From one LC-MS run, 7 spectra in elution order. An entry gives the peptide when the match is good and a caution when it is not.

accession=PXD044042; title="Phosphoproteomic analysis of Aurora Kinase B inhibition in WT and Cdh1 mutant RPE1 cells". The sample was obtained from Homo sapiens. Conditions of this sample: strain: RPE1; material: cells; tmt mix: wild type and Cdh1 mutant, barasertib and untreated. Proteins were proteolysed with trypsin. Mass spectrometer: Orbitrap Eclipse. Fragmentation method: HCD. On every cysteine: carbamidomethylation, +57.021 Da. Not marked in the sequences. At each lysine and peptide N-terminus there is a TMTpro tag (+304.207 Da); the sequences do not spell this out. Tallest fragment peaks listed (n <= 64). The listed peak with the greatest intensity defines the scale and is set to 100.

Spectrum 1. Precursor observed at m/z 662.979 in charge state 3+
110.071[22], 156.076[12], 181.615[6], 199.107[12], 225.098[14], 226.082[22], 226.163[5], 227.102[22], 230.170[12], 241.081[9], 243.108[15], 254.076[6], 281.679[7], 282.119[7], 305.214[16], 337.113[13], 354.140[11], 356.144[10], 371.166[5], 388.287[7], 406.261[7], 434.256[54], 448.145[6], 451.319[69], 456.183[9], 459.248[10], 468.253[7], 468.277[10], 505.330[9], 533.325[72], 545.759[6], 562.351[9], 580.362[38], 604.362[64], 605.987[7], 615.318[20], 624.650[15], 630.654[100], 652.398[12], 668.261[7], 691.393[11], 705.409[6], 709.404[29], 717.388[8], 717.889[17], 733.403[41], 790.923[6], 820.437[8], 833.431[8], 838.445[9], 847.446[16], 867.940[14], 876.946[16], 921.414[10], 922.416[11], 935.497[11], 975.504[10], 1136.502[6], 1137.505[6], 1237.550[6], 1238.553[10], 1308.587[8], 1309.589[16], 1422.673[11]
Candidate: YLATSQPRPDS[+79.9663]SGSH [40%]; YLATSQPRPDSS[+79.9663]GSH [35%]; YLATSQPRPDSSGS[+79.9663]H [10%]
The site of the modification is ambiguous.
Protein: Protein tweety homolog 3 (TTYH3, Q9C0H2); Protein positions: 509-523; Precursor neutral mass: 1985.915 Da
Ions assigned, assuming the first:
* 156.076 = y1
* 243.108 = y2
* 668.261 = y12++
* 468.277 = b1
* 652.398 = b3
* 717.388 = b10++
* 225.098 = y2-H2O
* 282.119 = y3-H2O
* 456.183 = y5-H3PO4
* 921.414 = y9-H3PO4
* 1136.502 = y11-H3PO4
* 1237.550 = y12-H3PO4
* 1308.587 = y13-H3PO4
* 110.071 = immonium H
* 305.214 = whole tag
* 922.416 = y9-H3PO4 isotope
* 1137.505 = y11-H3PO4 isotope

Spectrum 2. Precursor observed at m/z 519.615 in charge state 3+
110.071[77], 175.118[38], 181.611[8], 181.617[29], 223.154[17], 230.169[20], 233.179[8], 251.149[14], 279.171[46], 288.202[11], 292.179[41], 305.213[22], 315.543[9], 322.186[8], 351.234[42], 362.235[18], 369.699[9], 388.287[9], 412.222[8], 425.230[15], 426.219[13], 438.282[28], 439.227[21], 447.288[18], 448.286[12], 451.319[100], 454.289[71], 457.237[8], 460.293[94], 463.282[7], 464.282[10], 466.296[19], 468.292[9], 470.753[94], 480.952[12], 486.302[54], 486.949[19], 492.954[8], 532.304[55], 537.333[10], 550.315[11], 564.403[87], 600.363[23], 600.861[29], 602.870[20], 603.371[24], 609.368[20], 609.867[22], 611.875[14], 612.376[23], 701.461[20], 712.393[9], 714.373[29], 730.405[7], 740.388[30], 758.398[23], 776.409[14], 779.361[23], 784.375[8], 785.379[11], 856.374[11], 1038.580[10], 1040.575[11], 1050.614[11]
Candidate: GTS[+79.9663]PEHLK [99%]
PTMs: phosphorylation on S3; Theoretical neutral mass: 1555.8257 Da; Cleavages seen: 6 of 7; Protein: Coiled-coil domain-containing protein 85A (CCDC85A, Q96PX6); Protein positions: 356-363; Precursor neutral mass: 1555.823 Da
Ions assigned:
* 451.319 = y1
* 564.403 = y2
* 701.461 = y3
* 351.234 = y3++
* 464.282 = y5++
* 362.235 = b1
* 463.282 = b2
* 856.374 = b5
* 532.304 = b3-H3PO4
* 758.398 = b5-H3PO4
* 110.071 = immonium H
* 305.213 = whole tag

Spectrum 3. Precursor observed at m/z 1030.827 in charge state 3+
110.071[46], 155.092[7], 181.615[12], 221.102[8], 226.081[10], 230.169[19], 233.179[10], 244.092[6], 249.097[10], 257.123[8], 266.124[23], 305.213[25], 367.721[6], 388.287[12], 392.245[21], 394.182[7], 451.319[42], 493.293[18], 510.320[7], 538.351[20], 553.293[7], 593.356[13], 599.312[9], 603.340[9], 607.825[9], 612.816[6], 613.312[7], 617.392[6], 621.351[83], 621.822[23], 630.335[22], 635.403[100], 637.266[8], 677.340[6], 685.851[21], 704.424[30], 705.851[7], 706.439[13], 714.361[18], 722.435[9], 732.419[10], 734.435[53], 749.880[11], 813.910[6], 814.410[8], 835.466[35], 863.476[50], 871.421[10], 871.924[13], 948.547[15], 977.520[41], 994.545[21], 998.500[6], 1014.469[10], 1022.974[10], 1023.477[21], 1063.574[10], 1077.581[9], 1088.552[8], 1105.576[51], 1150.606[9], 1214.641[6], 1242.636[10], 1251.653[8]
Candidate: STQIENQHQGAQDTSDLMS[+79.9663]PSK [99%]
PTMs: phosphorylation on S19; Theoretical neutral mass: 3089.4622 Da; Cleavages seen: 17 of 21; Protein: Integrator complex subunit 10 (INTS10, Q9NVR2); Protein positions: 213-234; Precursor neutral mass: 3089.459 Da
Ions assigned:
* 451.319 = y1
* 538.351 = y2
* 635.403 = y3
* 392.245 = b1
* 493.293 = b2
* 621.351 = b3
* 734.435 = b4
* 863.476 = b5
* 977.520 = b6
* 1105.576 = b7
* 1242.636 = b8
* 621.822 = b8++
* 685.851 = b9++
* 714.361 = b10++
* 749.880 = b11++
* 813.910 = b12++
* 871.421 = b13++
* 1022.974 = b16++
* 617.392 = y3-H2O
* 704.424 = y4-H3PO4
* 835.466 = y5-H3PO4
* 948.547 = y6-H3PO4
* 1063.574 = y7-H3PO4
* 1150.606 = y8-H3PO4
* 1251.653 = y9-H3PO4
* 603.340 = b3-H2O
* 1088.552 = b7-NH3
* 612.816 = b8-H2O++
* 613.312 = b8-NH3++
* 677.340 = b9-NH3++
* 705.851 = b10-NH3++
* 1014.469 = b16-NH3++
* 593.356 = a3
* 706.439 = a4
* 1077.581 = a7
* 1214.641 = a8
* 226.081 = internal-EN-H2O
* 244.092 = internal-EN
* 257.123 = internal-QGA
* 266.124 = internal-QH
* 394.182 = internal-QHQ
* 110.071 = immonium H
* 305.213 = whole tag
* 814.410 = b12++ isotope
* 871.924 = b13++ isotope
* 1023.477 = b16++ isotope

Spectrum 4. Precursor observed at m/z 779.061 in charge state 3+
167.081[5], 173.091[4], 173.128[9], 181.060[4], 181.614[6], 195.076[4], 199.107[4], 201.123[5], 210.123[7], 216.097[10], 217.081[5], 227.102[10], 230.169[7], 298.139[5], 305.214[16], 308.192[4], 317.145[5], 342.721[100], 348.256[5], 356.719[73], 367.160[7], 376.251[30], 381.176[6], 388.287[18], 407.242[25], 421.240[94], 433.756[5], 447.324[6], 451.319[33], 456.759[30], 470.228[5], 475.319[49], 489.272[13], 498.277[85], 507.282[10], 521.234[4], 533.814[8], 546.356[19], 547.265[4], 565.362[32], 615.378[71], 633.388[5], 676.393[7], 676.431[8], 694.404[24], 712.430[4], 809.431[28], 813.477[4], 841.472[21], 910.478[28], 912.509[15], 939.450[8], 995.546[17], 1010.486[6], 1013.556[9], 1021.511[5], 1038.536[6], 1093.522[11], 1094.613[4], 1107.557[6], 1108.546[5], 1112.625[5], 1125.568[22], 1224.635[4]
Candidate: AVAS[+79.9663]PEATVSQTDENK [99%]
PTMs: phosphorylation on S4; Theoretical neutral mass: 2334.1601 Da; Cleavages seen: 13 of 15; Precursor neutral mass: 2334.161 Da
Ions assigned:
* 451.319 = y1
* 565.362 = y2
* 694.404 = y3
* 809.431 = y4
* 910.478 = y5
* 1038.536 = y6
* 1125.568 = y7
* 1224.635 = y8
* 376.251 = b1
* 475.319 = b2
* 546.356 = b3
* 939.450 = b6
* 1010.486 = b7
* 676.393 = y3-H2O
* 1021.511 = y6-NH3
* 1107.557 = y7-H2O
* 1108.546 = y7-NH3
* 615.378 = b4-H3PO4
* 712.430 = b5-H3PO4
* 841.472 = b6-H3PO4
* 912.509 = b7-H3PO4
* 1013.556 = b8-H3PO4
* 1093.522 = b8-H2O
* 1112.625 = b9-H3PO4
* 348.256 = a1
* 447.324 = a2
* 173.091 = internal-AT
* 173.128 = internal-TV-CO
* 199.107 = internal-PE-CO
* 201.123 = internal-TV
* 216.097 = internal-SQ
* 217.081 = internal-TD
* 227.102 = internal-PE
* 298.139 = internal-PEA
* 317.145 = internal-SQT
* 305.214 = whole tag

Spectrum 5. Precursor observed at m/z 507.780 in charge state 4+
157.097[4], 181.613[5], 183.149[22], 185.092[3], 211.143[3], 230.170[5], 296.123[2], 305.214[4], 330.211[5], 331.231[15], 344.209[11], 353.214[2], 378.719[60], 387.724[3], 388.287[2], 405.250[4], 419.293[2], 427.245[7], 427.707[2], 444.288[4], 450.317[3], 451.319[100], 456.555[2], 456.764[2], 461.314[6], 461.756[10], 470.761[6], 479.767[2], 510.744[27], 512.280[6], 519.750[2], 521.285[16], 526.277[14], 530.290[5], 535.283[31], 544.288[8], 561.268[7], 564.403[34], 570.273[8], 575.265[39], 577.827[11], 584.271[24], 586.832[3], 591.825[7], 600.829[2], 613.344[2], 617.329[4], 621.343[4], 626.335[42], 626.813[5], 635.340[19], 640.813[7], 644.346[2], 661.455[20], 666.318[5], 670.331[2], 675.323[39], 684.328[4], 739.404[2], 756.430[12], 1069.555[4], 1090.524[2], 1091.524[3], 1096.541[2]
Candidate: RPES[+79.9663]PSEISPIK [99%]
PTMs: phosphorylation on S4; Theoretical neutral mass: 2027.0950 Da; Cleavages seen: 9 of 11; Protein: Wings apart-like protein homolog (WAPL, Q7Z5K2); Protein positions: 218-229; Precursor neutral mass: 2027.091 Da
Ions assigned:
* 451.319 = y1
* 564.403 = y2
* 661.455 = y3
* 331.231 = y3++
* 461.314 = b1
* 344.209 = b3++
* 427.707 = b4++
* 519.750 = b6++
* 584.271 = b7++
* 640.813 = b8++
* 684.328 = b9++
* 756.430 = b4-H3PO4
* 378.719 = b4-H3PO4++
* 427.245 = b5-H3PO4++
* 470.761 = b6-H3PO4++
* 510.744 = b6-H2O++
* 1069.555 = b7-H3PO4
* 535.283 = b7-H3PO4++
* 575.265 = b7-H2O++
* 591.825 = b8-H3PO4++
* 635.340 = b9-H3PO4++
* 675.323 = b9-H2O++
* 157.097 = internal-PS-CO
* 183.149 = internal-PI-CO
* 185.092 = internal-PS
* 211.143 = internal-PI
* 305.214 = whole tag

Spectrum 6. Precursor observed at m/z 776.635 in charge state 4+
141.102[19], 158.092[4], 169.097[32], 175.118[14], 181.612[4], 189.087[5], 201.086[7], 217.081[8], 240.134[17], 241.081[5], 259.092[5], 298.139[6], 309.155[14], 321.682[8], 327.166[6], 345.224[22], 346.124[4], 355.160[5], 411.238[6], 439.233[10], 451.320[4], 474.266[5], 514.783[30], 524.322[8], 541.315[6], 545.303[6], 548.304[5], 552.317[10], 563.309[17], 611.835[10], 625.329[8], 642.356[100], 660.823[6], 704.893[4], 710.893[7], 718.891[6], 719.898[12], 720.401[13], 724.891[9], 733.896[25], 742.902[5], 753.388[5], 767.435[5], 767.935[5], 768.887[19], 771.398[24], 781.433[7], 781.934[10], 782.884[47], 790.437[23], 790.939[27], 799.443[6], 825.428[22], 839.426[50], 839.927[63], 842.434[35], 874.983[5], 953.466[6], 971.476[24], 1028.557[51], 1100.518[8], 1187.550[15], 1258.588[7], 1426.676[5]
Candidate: WQRPSS[+79.9663]PPPFLPAASEEAEPAEGLR [75%]; WQRPS[+79.9663]SPPPFLPAASEEAEPAEGLR [25%]
The site of the modification is ambiguous.
Protein: Taperin (TPRN, Q4KMQ1); Protein positions: 413-437; Precursor neutral mass: 3102.511 Da
Ions assigned, assuming the first:
* 175.118 = y1
* 345.224 = y3
* 474.266 = y4
* 545.303 = y5
* 642.356 = y6
* 321.682 = y6++
* 771.398 = y7
* 842.434 = y8
* 971.476 = y9
* 1100.518 = y10
* 1187.550 = y11
* 1258.588 = y12
* 1426.676 = y14
* 660.823 = b8++
* 782.884 = b10++
* 839.426 = b11++
* 158.092 = y1-NH3
* 625.329 = y6-NH3
* 753.388 = y7-H2O
* 953.466 = y9-H2O
* 1028.557 = b6-H3PO4
* 514.783 = b6-H3PO4++
* 563.309 = b7-H3PO4++
* 611.835 = b8-H3PO4++
* 733.896 = b10-H3PO4++
* 790.437 = b11-H3PO4++
* 141.102 = internal-PA-CO
* 169.097 = internal-PA
* 189.087 = internal-SE-CO
* 201.086 = internal-EA
* 217.081 = internal-SE
* 240.134 = internal-PAA
* 241.081 = internal-EE-H2O
* 259.092 = internal-EE
* 298.139 = internal-AEP
* 327.166 = internal-PAAS
* 346.124 = internal-SEE
* 355.160 = internal-PAEG
* 439.233 = internal-PPPF
* 552.317 = internal-PPPFL
* 790.939 = b11-H3PO4++ isotope
* 839.927 = b11++ isotope

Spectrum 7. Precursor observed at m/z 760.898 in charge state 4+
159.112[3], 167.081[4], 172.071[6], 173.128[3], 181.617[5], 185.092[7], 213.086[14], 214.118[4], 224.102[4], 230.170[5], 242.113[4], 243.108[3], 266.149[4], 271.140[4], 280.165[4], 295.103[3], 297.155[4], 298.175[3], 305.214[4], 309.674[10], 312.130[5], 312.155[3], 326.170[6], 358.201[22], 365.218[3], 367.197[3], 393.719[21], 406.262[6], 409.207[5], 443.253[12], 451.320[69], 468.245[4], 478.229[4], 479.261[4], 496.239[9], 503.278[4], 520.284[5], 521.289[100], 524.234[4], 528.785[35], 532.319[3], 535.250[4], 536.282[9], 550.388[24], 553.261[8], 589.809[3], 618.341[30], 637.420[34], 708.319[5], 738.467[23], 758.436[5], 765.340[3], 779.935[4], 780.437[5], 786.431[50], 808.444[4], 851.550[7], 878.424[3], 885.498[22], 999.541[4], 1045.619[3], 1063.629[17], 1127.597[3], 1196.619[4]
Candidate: TDPPAVNGASLGPS[+79.9663]ISEPDLTSVK [50%]; TDPPAVNGASLGPSIS[+79.9663]EPDLTSVK [45%]
The site of the modification is ambiguous.
Protein: Tyrosine-protein phosphatase non-receptor type 14 (PTPN14, Q15678); Protein positions: 794-817; Precursor neutral mass: 3039.563 Da
Ions assigned, assuming the first:
* 451.320 = y1
* 550.388 = y2
* 637.420 = y3
* 738.467 = y4
* 851.550 = y5
* 1063.629 = y7
* 532.319 = y7++
* 406.262 = b1
* 521.289 = b2
* 618.341 = b3
* 786.431 = b5
* 885.498 = b6
* 999.541 = b7
* 1127.597 = b9
* 1045.619 = y7-H2O
* 779.935 = y12-H3PO4++
* 808.444 = y13-H3PO4++
* 503.278 = b2-H2O
* 1196.619 = b10-H2O
* 758.436 = a5
* 172.071 = internal-NG
* 185.092 = internal-DP-CO
* 213.086 = internal-DP
* 214.118 = internal-VN
* 243.108 = internal-NGA
* 266.149 = internal-PPA
* 271.140 = internal-VNG
* 326.170 = internal-PDL
* 365.218 = internal-PPAV
* 479.261 = internal-PPAVN
* 536.282 = internal-PPAVNG
* 305.214 = whole tag
* 780.437 = y12-H3PO4++ isotope